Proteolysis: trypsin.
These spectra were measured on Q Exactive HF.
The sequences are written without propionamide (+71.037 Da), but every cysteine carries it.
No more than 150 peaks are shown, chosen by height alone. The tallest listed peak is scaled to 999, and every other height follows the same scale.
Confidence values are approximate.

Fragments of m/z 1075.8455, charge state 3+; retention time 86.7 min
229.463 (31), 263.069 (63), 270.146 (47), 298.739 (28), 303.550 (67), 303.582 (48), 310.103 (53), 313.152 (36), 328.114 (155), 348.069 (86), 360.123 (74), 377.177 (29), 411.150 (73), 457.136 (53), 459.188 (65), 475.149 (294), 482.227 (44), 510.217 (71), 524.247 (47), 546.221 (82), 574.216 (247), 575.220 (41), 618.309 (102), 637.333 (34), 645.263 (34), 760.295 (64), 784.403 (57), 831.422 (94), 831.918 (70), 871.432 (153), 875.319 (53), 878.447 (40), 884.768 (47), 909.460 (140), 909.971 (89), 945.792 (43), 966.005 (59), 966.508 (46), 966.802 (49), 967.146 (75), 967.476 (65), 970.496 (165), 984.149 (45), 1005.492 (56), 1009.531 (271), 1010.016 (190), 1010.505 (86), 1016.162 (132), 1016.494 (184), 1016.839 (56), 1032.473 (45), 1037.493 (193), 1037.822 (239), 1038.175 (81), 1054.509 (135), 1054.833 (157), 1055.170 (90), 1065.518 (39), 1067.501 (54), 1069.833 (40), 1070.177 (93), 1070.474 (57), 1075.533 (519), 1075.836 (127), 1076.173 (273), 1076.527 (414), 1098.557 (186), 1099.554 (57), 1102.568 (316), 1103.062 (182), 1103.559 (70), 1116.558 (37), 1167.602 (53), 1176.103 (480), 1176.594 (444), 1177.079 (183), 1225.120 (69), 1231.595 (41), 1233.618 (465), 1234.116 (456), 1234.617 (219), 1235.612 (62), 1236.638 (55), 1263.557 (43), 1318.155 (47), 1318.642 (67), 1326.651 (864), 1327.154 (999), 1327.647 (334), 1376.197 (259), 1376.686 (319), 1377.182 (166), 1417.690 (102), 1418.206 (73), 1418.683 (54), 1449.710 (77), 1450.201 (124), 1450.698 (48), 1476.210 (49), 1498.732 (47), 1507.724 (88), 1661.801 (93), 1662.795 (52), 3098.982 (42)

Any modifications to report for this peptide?
Yes, it bears oxidation on M4.

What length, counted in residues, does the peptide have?
26 amino acid residues.

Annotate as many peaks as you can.
377.177 y3+ +SDR | 524.247 y4+ +F | 637.333 y5+ +L | 784.403 y6+ +F | 871.432 y7+ +S | 970.496 y8+ +V | 1098.557 y9+ +Q | 618.309 y10++ +H | 1661.801 y14+ | 831.422 y14++ | 909.460 y15++ +R | 966.005 y16++ +L | 1009.531 y17++ +S | 1102.568 y18++ +W | 1176.103 y19++ +F | 1233.618 y20++ +D | 1326.651 y21++ +W | 1376.197 y22++ +V | 1449.710 y23++ +M[+15.9949] | 966.802 y23+++ | 1037.493 y25+++ +PD | 328.114 b3+ +DPD | 475.149 b4+ +M[+15.9949] | 574.216 b5+ +V | 760.295 b6+ +W | 875.319 b7+ +D | 1167.602 y19-NH3++ | 1225.120 y20-NH3++ | 1318.155 y21-NH3++ | 1498.732 y24-NH3++ | 310.103 b3-H2O+ | 411.150 b4-CH4SO+ | 457.136 b4-H2O+ | 510.217 b5-CH4SO+ | 546.221 a5+ | 1054.509 parent-CH4SO+++ | 1069.833 parent-H2O+++ | 1070.177 parent-NH3+++ | 1075.836 parent+++ | 263.069 DM[+15.9949] internal | 360.123 PDM[+15.9949] internal | 459.188 PDM[+15.9949]V internal | 575.220 b5+ 13C | 831.918 y14++ 13C | 966.508 y16++ 13C | 1037.822 y25+++ 13C | 1076.173 parent+++ 13C | 1099.554 y9+ 13C | 1103.062 y18++ 13C | 1103.559 y18++ 13C2 | 1234.116 y20++ 13C | 1234.617 y20++ 13C2 | 1327.154 y21++ 13C | 1327.647 y21++ 13C2 | 1450.201 y23++ 13C | 1450.698 y23++ 13C2 | 1662.795 y14+ 13C

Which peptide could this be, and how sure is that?
DPDM[+15.9949]VWDFWSLRPESLHQVSFLFSDR [near certain, 99%]